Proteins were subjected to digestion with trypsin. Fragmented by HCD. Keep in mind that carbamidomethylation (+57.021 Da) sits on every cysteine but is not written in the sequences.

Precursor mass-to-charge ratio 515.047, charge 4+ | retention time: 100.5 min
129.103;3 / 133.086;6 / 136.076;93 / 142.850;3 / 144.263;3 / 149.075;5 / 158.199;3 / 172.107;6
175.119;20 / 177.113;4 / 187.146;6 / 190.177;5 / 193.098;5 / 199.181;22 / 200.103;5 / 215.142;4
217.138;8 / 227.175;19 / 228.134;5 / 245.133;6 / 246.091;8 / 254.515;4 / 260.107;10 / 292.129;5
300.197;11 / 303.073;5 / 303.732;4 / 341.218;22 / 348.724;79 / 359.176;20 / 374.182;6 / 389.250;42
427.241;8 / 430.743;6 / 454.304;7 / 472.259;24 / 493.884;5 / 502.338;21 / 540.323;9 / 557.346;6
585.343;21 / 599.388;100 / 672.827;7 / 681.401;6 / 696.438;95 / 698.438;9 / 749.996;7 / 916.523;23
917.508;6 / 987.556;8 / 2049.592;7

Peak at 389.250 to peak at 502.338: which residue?
The gap equals 113.088 and corresponds to leucine or isoleucine (L/I), which has a residue mass of 113.084.

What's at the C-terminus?
It is arginine (R).

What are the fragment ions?
y1 +R (175.12) | y3 +TI (389.25) | y4 +I (502.34) | y5 +P (599.39) | y5++ (300.20) | y6 +P (696.44) | y6++ (348.72) | y8 +GY (916.52) | y9 +A (987.56) | b2 +LL (227.18) | b4 +MN (472.26) | b5 +L (585.34) | b6 +I (698.44) | b6-NH3 (681.40) | a2 (199.18) | a5 (557.35) | int(QA-CO) (172.11) | int(QA) (200.10) | int(LM-CO) (217.14) | int(NL) (228.13) | int(LM) (245.13) | int(MN) (246.09) | int(MQ) (260.11) | int(AGY) (292.13) | int(NLI) (341.22) | int(LMN) (359.18) | int(NLIL) (454.30) | Y immonium (136.08)

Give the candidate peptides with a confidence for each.
#1 LLMNLILMQAGYPPITIR: 98%

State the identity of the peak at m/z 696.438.
The ion at m/z 696.438 is y6, corresponding to the last 6 residues (PPITIR), charge 1+.

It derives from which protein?
Protein adenylyltransferase FICD (FICD, Q9BVA6), residues 375 to 392.